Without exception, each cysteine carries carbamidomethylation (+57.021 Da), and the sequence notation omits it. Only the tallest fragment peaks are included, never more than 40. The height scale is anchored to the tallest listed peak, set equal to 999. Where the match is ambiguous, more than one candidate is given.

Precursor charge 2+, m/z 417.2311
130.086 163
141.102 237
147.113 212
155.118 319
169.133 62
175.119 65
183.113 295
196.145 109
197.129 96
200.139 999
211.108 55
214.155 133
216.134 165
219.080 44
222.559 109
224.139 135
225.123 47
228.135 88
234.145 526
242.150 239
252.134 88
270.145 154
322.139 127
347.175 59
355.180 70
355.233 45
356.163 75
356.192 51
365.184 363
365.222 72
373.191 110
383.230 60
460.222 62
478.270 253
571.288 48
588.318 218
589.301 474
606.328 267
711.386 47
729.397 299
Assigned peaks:
147.11 → y1
234.15 → y2
365.18 → y3
478.27 → y4
606.33 → y5
228.14 → b2
356.19 → b3
130.09 → y1-NH3
216.13 → y2-H2O
347.18 → y3-H2O
588.32 → y5-H2O
589.30 → y5-NH3
211.11 → b2-NH3
200.14 → a2
214.16 → IQ-CO internal
219.08 → MS internal
242.15 → IQ internal
355.23 → IQL internal
373.19 → QLM internal
460.22 → QLMS internal
Putative IDs:
#1 NIQLMSK 0.99
Chemical formula: C35H64N10O11S
Monoisotopic mass: 832.4477 Da
Precursor mass error: -0.0 ppm
Bond coverage: 5 of 6

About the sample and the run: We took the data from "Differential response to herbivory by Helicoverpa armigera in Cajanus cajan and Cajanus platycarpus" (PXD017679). In terms of species, the sample is from Cajanus cajan. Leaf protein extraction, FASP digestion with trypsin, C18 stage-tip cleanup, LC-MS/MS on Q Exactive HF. Recorded for this sample: material: leaf. The proteins had been digested by trypsin. Run on Q Exactive HF.